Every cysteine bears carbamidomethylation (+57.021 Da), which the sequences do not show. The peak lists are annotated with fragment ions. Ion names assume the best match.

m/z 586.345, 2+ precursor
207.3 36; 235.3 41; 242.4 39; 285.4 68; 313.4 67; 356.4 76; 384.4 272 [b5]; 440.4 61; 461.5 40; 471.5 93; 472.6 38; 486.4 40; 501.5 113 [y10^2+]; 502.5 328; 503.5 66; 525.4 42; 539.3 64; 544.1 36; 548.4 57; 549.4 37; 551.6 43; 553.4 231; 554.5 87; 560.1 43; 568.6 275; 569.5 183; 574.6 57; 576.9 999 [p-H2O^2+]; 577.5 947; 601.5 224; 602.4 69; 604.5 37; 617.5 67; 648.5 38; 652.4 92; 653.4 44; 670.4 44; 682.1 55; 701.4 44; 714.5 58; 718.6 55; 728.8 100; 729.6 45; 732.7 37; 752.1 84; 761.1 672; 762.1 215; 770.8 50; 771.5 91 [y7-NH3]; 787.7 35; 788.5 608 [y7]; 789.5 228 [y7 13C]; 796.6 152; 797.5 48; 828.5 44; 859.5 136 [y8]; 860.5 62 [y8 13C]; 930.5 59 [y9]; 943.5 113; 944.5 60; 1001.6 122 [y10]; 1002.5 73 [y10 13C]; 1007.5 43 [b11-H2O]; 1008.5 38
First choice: AVAAAPVFAVQK, probability 0.35; or none of these, probability 0.65

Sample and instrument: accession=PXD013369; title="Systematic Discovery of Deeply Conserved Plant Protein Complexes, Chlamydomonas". Origin (species): Chlamydomonas reinhardtii. Cleavage enzyme: trypsin. Tandem mass spectra were obtained by CID. The fragment scans are low resolution (about ±0.5 m/z).